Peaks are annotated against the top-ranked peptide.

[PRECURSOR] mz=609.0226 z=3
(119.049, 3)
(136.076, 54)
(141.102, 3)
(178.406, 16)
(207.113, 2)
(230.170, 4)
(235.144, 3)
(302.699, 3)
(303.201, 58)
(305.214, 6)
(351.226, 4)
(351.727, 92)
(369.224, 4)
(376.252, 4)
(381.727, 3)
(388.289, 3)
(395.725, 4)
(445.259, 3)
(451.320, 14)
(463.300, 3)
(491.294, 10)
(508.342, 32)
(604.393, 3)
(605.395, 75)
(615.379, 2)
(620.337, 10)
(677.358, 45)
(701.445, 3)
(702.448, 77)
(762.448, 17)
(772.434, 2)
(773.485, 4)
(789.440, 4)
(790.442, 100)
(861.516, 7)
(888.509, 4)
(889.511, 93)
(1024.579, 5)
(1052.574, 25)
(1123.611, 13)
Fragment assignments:
  451.320 y1 +K(tmtpro)
  508.342 y2 +G
  605.395 y3 +P
  303.201 y3²⁺
  702.448 y4 +P
  351.727 y4²⁺
  773.485 y5 +A
  491.294 b1 +(tmtpro)-W
  620.337 b2 +E
  677.358 b3 +G
  790.442 b4 +L
  889.511 b5 +V
  1052.574 b6 +Y
  1123.611 b7 +A
  772.434 b4-H2O
  463.300 a1
  762.448 a4
  861.516 a5
  1024.579 a6
  136.076 imm Y
  305.214 intact tag
Possible sequences:
1. (tmtpro)-WEGLVYAPPGK(tmtpro) | confident
Mods: a TMTpro tag on the N-terminus and a TMTpro tag on K11
Calculated monoisotopic mass: 1824.0431 Da
Error: +1.6 ppm
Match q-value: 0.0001
Source protein: Thyroid hormone receptor-associated protein 3 (THRAP3, Q9Y2W1)
Location: 471-481
Species: Homo sapiens
Residues whose order the peaks leave open: none

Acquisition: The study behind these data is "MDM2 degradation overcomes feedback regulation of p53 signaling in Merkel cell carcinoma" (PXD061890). The origin of the sample is Homo sapiens. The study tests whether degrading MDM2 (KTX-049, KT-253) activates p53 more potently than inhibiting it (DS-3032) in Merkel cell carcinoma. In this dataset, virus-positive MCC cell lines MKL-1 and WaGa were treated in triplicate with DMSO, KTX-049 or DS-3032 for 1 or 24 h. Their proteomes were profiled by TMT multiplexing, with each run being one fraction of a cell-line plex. Proteins were cut into peptides with trypsin. The measurements used Orbitrap Fusion Lumos as the mass spectrometer and HCD for fragmentation.